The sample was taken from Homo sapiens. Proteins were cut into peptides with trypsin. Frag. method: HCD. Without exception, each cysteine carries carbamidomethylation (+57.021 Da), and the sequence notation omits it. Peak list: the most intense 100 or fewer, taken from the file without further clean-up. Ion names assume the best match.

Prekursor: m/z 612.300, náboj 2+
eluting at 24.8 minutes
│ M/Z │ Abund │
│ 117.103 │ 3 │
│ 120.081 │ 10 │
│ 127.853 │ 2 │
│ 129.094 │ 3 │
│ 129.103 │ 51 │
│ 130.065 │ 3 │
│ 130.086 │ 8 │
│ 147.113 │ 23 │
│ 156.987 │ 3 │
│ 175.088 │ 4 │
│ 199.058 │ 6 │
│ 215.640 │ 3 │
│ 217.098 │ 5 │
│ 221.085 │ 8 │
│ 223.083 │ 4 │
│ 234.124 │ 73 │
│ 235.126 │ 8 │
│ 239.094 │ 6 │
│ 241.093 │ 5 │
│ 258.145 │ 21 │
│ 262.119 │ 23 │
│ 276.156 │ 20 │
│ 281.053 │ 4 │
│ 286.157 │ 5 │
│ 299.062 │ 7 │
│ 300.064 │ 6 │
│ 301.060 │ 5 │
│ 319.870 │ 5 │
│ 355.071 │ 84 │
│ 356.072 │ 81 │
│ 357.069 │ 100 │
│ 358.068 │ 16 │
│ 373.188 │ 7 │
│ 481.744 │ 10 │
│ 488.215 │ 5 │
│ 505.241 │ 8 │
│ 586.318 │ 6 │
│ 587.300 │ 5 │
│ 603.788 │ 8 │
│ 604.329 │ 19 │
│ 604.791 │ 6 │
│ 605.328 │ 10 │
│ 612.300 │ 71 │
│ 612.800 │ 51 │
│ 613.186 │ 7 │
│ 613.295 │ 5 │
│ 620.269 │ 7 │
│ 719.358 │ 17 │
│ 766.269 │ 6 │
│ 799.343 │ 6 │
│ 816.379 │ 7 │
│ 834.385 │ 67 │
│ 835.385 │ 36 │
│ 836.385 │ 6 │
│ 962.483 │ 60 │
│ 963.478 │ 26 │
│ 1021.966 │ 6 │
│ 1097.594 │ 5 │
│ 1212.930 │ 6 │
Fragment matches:
147.113  y1 +K
276.156  y2 +Q(deam)
604.329  y5 +QSI
719.358  y6 +D
834.385  y7 +D
962.483  y8 +K
481.744  y8^2+
262.119  b2 +NF
505.241  b4 +KD
620.269  b5 +D
129.103  y1-H2O
130.086  y1-NH3
258.145  y2-H2O
586.318  y5-H2O
587.300  y5-NH3
816.379  y7-H2O
373.188  b3-NH3
488.215  b4-NH3
234.124  a2
603.788  p-NH3^2+
612.300  p^2+
120.081  imm. F
235.126  a2 13C
605.328  y5 13C
612.800  p^2+ 13C
835.385  y7 13C
836.385  y7 13C2
963.478  y8 13C
Likeliest peptide: NFKDDQSIQ(deam)K (confidence 99%)
Modified residues: deamidation on Q9; Molecular formula: C52H82N14O20; Bond coverage: 6 of 9; Protein: Interferon gamma (IFNG, P01579); Position in protein: 82-91; Observed mass: 1222.585 Da